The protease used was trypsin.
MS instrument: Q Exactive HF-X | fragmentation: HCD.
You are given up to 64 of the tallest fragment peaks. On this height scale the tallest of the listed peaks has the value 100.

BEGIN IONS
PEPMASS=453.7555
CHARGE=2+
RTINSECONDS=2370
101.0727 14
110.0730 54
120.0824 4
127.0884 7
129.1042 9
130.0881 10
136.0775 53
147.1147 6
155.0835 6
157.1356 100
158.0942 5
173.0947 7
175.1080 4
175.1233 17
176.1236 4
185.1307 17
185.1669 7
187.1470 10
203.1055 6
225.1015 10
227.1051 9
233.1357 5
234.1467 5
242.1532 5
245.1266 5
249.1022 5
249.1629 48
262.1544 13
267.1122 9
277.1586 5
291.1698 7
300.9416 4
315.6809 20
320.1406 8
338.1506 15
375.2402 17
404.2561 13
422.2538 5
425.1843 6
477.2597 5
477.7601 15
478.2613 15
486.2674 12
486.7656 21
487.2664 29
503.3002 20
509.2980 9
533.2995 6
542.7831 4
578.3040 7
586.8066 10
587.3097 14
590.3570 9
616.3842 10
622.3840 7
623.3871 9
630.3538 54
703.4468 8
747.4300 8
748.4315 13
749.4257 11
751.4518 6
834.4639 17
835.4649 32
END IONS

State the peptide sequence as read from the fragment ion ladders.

Converting the precursor at m/z 453.7555 (2+) to neutral mass gives 905.496 Da.

y-ion ladder, read starting at the C-terminus, from H2O plus a proton (19.018):
y1 147.1147: +128.0969 = K
y2 234.1467: +87.0320 = S
y3 291.1698: +57.0231 = G
y4 404.2561: +113.0863 = L/I
y5 533.2995: +129.0434 = E
y6 630.3538: +97.0543 = P
Whole peptide (MH+) minus the last y ion: 276.15 = a gap that could be L/I + Y

These steps get as far as [276.15]PELGSK, leaving the gaps open. Mass does not tell L from I, so L stands for either.

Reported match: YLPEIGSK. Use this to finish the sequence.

YL weighs 276.147, for the gap of 276.15.
Peptide mass: 905.486 Da (calculated).

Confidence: almost certain
Labelled peaks: y1 at 147.1147; y2 at 234.1467; y3 at 291.1698; y4 at 404.2561; y5 at 533.2995; y6 at 630.3538; y6++ at 315.6809; b2 at 277.1586; y1-H2O at 129.1042; y1-NH3 at 130.0881; a2 at 249.1629; immonium Y at 136.0775